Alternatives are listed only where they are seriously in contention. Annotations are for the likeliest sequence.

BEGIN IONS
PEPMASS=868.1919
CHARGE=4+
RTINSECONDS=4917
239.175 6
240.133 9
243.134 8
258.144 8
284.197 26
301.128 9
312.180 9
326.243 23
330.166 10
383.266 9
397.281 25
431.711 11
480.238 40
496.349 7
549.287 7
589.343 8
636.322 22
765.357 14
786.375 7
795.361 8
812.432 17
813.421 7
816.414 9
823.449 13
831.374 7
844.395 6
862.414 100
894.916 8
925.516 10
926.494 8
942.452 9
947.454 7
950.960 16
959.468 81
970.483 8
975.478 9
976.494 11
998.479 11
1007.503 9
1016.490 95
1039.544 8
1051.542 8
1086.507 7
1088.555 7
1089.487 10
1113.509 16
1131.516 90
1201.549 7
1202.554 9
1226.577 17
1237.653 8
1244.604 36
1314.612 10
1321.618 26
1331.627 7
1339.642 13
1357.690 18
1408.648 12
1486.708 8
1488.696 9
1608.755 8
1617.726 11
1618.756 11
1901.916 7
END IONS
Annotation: {"549.287": "y5", "636.322": "y6 +S", "765.357": "y7 +E", "862.414": "y8 +P", "431.711": "y8²⁺", "959.468": "y9 +P", "480.238": "y9²⁺", "1016.490": "y10 +G", "1131.516": "y11 +D", "1244.604": "y12 +I", "1357.690": "y13 +I", "326.243": "b3 +IVL", "397.281": "b4 +A", "496.349": "b5 +V", "998.479": "y10-H2O", "1113.509": "y11-H2O", "1339.642": "y24-H2O²⁺", "240.133": "int. KE-H2O", "243.134": "int. LE", "258.144": "int. KE", "284.197": "int. VLA", "330.166": "int. ESL", "383.266": "int. VLAV"}
Top hit: IVLAVYDLHLNC[Carbamidomethyl]DKESLEIIDGPPESS[Formyl]SSLK, 10%; or IVLAVYDLHLNC[Carbamidomethyl]DKESLEIIDGPPESSS[Formyl]SLK, 10%; or IVLAVYDLHLNC[Carbamidomethyl]DKESLEIIDGPPESSSS[Formyl]LK, 10%
Positional isomers that this scan does not fully resolve.

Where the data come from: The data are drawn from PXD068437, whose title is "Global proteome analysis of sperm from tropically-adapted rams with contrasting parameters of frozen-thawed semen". organism=Ovis aries. Sample details: strain: hair sheep. The digest was prepared with trypsin. MS used: Q Exactive Plus.